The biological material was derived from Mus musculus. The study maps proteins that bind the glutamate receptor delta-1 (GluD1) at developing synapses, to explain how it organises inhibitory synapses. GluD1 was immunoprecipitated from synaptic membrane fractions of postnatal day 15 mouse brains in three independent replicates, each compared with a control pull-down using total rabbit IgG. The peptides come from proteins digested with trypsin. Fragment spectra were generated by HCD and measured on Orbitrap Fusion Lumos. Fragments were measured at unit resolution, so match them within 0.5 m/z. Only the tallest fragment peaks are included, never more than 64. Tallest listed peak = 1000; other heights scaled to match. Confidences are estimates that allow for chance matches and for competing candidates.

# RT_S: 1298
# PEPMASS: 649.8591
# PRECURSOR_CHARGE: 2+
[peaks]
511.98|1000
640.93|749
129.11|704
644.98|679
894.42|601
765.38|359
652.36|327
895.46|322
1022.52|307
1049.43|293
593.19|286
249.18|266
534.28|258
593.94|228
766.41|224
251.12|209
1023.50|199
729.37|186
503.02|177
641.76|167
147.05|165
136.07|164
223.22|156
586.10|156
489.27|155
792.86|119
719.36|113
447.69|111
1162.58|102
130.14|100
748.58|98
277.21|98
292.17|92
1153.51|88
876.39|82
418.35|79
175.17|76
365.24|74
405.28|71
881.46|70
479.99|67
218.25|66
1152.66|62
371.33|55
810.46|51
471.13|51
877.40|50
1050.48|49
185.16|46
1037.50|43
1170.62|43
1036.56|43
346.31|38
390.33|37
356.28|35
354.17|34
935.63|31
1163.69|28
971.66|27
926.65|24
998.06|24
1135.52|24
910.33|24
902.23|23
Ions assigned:
m/z 147.05: y1
m/z 418.35: y3
m/z 489.27: y4
m/z 652.36: y5
m/z 765.38: y6
m/z 894.42: y7
m/z 447.69: y7++
m/z 1022.52: y8
m/z 511.98: y8++
m/z 593.19: y9++
m/z 277.21: b2
m/z 405.28: b3
m/z 534.28: b4
m/z 810.46: b6
m/z 881.46: b7
m/z 1037.50: b8
m/z 1152.66: b9
m/z 129.11: y1-H2O
m/z 471.13: y4-H2O
m/z 876.39: y7-H2O
m/z 1135.52: b9-NH3
m/z 249.18: a2
m/z 640.93: precursor-H2O++
m/z 136.07: imm Y
m/z 766.41: y6 13C
m/z 895.46: y7 13C
m/z 1023.50: y8 13C
Best match: LYKELYARDK 99%
Modifications: none; Molecular formula: C60H95N15O17; Theoretical neutral mass: 1297.7030 Da; Explained intensity: 64%; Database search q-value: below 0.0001; Measured neutral mass: 1297.704 Da; Order not shown by the fragments: none